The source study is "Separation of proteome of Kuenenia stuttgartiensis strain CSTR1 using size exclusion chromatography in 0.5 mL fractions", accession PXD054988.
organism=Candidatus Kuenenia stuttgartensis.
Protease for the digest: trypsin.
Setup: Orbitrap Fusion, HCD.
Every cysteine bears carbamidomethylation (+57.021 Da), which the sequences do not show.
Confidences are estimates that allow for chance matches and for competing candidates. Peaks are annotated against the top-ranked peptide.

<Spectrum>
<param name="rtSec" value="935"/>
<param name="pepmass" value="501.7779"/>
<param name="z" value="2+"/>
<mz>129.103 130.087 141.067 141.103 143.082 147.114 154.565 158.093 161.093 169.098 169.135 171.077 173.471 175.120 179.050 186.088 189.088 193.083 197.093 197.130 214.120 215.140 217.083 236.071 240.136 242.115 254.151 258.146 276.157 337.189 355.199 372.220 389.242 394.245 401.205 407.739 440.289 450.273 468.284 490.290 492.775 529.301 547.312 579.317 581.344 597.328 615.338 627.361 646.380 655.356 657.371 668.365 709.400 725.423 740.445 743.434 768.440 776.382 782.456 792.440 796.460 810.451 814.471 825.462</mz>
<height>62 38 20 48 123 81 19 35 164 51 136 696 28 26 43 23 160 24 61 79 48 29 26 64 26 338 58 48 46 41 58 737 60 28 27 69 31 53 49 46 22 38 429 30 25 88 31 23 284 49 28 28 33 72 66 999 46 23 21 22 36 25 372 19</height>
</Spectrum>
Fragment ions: 147.114 -> y1+ +K, 276.157 -> y2+ +E, 389.242 -> y3+ +L, 490.290 -> y4+ +T, 547.312 -> y5+ +G, 646.380 -> y6+ +V, 743.434 -> y7+ +P, 372.220 -> y7++, 814.471 -> y8+ +A, 407.739 -> y8++, 189.088 -> b2+ +ST, 129.103 -> y1-H2O+, 130.087 -> y1-NH3+, 258.146 -> y2-H2O+, 529.301 -> y5-H2O+, 725.423 -> y7-H2O+, 796.460 -> y8-H2O+, 171.077 -> b2-H2O+, 242.115 -> b3-H2O+, 161.093 -> a2+, 492.775 -> precursor-H2O++, 141.103 -> internal AP-CO, 169.098 -> internal AP, 169.135 -> internal PV-CO, 197.130 -> internal PV, 215.140 -> internal TL, 254.151 -> internal PVG, 355.199 -> internal PVGT, 401.205 -> internal GTLE, 468.284 -> internal PVGTL, 597.328 -> internal PVGTLE
Peptide matches:
* STAPVGTLEK (99%)
Modifications: none
Molecular formula: C43H75N11O16
Calculated monoisotopic mass: 1001.5393 Da
Precursor error: +1.9 ppm
From protein: UDP-glucose 6-dehydrogenase (tuaD, Q1Q302)
Taxon: Kuenenia stuttgartiensis
Residues whose order the peaks leave open: S1-T2